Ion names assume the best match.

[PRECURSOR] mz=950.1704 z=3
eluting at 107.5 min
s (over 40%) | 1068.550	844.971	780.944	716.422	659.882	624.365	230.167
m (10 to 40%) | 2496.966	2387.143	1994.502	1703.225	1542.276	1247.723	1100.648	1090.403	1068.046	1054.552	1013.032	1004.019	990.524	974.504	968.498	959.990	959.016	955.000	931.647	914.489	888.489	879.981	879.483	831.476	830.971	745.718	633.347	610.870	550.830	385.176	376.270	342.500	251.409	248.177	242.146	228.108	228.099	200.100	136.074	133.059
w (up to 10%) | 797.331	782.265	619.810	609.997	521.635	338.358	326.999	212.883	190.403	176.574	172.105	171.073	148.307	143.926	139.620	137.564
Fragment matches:
133.059	y1 +N
1100.648	b6
550.830	b6++
1247.723	b7 +F
624.365	b7++
659.882	b8++ +A
716.422	b9++ +L
780.944	b10++ +E
844.971	b11++ +Q
888.489	b12++ +S
968.498	b13++ +C(cam)
1004.019	b14++ +A
1068.046	b15++ +Q
385.176	y4-H2O
879.483	b12-H2O++
879.981	b12-NH3++
959.990	b13-NH3++
172.105	int AQ-CO
200.100	int AQ
242.146	int LQ
230.167	tag ion
1068.550	b15++ isotope
Proposed peptide: (tmt)-VGK(tmt)DELFALEQSC(cam)AQVVLQAAN
P(correct): 99%
Modifications: a TMT 6/10/11-plex tag on the N-terminus, a TMT 6/10/11-plex tag on K3 and carbamidomethylation on C13
Formula: C119[13C]8H208N30[15N]2O39S
Calculated monoisotopic mass: 2847.5206 Da
Matched intensity: 60%
Bonds covered: 11 of 21
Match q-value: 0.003
Taxon: Mus musculus

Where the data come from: Sample: Mus musculus. Sample details: run type: fraction series; material: striatum; mixed conditions: vehicle + L-dopa and sitagliptin + L-dopa; fraction: fraction 05. The peptides result from digestion with trypsin. Fragmentation by HCD; spectra measured on Orbitrap Exploris 240.